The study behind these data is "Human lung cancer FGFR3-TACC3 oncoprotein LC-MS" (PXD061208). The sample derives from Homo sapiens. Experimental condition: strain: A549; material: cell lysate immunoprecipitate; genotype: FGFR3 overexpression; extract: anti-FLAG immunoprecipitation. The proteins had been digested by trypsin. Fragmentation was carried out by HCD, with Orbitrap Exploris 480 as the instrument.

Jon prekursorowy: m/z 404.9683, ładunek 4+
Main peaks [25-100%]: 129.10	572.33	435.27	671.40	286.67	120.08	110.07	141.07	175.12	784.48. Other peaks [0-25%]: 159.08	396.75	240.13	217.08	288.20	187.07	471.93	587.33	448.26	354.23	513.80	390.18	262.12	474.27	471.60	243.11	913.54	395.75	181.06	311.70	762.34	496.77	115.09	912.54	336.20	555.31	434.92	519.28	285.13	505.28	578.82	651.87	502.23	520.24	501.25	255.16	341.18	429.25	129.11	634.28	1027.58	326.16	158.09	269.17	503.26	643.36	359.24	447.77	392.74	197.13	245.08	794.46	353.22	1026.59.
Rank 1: ADEKFNQLVHFLR [99%]
PTMs: none
Elemental formula: C74H113N21O20
Theoretical neutral mass: 1615.8471 Da
Bonds covered: 10 of 12
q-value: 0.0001
Protein's organism: Homo sapiens
Observed mass: 1615.844 Da
Assignments: y1 +R at 175.12 | y2 +L at 288.20 | y3 +F at 435.27 | y4 +H at 572.33 | y4(2+) at 286.67 | y5 +V at 671.40 | y5(2+) at 336.20 | y6 +L at 784.48 | y6(2+) at 392.74 | y7 +Q at 912.54 | y8 +N at 1026.59 | y8(2+) at 513.80 | y9(2+) +F at 587.33 | b2 +AD at 187.07 | y1-NH3 at 158.09 | y4-NH3 at 555.31 | y7-NH3(2+) at 448.26 | y8-NH3(2+) at 505.28 | y9-NH3(2+) at 578.82 | a2 at 159.08 | int(NQ) at 243.11 | int(DE) at 245.08 | int(FN) at 262.12 | int(HF) at 285.13 | int(FNQ) at 390.18 | int(FNQL) at 503.26 | int(DEKF) at 520.24 | imm(H) at 110.07 | imm(F) at 120.08 | imm(R) at 129.11 | y7+i at 913.54 | y8+i at 1027.58